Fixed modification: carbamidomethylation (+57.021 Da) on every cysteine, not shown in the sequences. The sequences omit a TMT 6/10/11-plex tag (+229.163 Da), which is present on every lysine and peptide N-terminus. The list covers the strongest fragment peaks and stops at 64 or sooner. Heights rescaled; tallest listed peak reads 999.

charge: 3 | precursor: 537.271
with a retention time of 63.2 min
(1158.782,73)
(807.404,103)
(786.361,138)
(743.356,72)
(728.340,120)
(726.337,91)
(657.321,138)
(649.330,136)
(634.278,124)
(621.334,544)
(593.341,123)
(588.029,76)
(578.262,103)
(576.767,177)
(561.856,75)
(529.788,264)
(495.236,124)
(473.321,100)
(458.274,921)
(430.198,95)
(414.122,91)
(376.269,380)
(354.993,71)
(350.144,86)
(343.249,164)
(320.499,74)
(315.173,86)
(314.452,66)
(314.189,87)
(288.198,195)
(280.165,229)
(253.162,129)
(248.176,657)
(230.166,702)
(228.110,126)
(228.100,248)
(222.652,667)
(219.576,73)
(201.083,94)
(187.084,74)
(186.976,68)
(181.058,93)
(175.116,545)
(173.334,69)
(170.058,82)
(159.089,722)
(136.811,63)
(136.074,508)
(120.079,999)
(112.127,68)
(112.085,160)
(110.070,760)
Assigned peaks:
m/z 175.12: y1
m/z 222.65: y3++
m/z 280.17: y4++
m/z 495.24: y7++
m/z 576.77: y8++
m/z 634.28: y9++
m/z 343.25: b1
m/z 458.27: b2
m/z 621.33: b3
m/z 807.40: b4
m/z 314.19: y2-NH3
m/z 657.32: y5-NH3
m/z 786.36: y6-NH3
m/z 593.34: a3
m/z 350.14: internal YW
m/z 112.09: immonium R-NH3
m/z 136.07: immonium Y
m/z 159.09: immonium W
m/z 230.17: tag ion
Plausible peptides:
1. LDYWEDDLRR, probability 99%
Modifications: only the fixed ones; Formula: C69[13C]4H109N18[15N]O22; Calculated mass: 1608.8099 Da; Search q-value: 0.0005; Residues whose order the peaks leave open: E5-D6, L8-R9

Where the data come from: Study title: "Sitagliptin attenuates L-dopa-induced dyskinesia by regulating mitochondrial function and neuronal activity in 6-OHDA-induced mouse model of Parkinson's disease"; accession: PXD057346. Sample organism: Mus musculus. Recorded for this sample: run type: fraction series; material: striatum; mixed conditions: vehicle + L-dopa and sitagliptin + L-dopa; fraction: fraction 09. Cleaved with trypsin. Instrument: Orbitrap Exploris 240, HCD.